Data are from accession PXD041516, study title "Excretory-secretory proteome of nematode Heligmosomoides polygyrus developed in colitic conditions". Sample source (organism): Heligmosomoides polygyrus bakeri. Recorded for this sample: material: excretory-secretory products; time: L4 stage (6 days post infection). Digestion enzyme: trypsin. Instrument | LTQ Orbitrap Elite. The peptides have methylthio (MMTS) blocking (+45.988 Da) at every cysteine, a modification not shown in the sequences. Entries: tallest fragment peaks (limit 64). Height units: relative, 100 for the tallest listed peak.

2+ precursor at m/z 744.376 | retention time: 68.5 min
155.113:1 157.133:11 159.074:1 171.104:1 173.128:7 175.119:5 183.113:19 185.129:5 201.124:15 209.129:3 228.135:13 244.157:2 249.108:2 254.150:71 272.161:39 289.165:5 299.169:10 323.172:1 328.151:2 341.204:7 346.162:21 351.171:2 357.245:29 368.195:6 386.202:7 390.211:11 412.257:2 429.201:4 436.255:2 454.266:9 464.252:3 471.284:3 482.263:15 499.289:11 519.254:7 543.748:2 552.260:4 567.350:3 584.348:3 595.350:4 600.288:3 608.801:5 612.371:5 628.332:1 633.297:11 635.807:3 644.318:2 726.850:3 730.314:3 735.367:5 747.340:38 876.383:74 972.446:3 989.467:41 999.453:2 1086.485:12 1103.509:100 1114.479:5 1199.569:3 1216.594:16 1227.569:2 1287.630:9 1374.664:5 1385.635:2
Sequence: LSAINLENNETNR
Reliability: confident
Chemical formula: C60H102N20O24
Theoretical neutral mass: 1486.7376 Da
Explained intensity: 83%
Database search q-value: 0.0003
Species: Heligmosomoides polygyrus
Ions assigned:
| m/z | ion |
|---|---|
| 175.119 | y1 |
| 289.165 | y2 |
| 390.211 | y3 |
| 519.254 | y4 |
| 633.297 | y5 |
| 747.340 | y6 |
| 876.383 | y7 |
| 989.467 | y8 |
| 1103.509 | y9 |
| 552.260 | y9++ |
| 1216.594 | y10 |
| 608.801 | y10++ |
| 1287.630 | y11 |
| 644.318 | y11++ |
| 1374.664 | y12 |
| 201.124 | b2 |
| 272.161 | b3 |
| 499.289 | b5 |
| 612.371 | b6 |
| 730.314 | y6-NH3 |
| 972.446 | y8-NH3 |
| 1086.485 | y9-NH3 |
| 543.748 | y9-NH3++ |
| 600.288 | y10-NH3++ |
| 635.807 | y11-NH3++ |
| 183.113 | b2-H2O |
| 254.150 | b3-H2O |
| 482.263 | b5-NH3 |
| 595.350 | b6-NH3 |
| 173.128 | a2 |
| 735.367 | precursor-H2O++ |
| 157.133 | int. AI-CO |
| 185.129 | int. AI |
| 228.135 | int. IN |
| 299.169 | int. AIN |
| 386.202 | int. SAIN |
| 412.257 | int. AINL |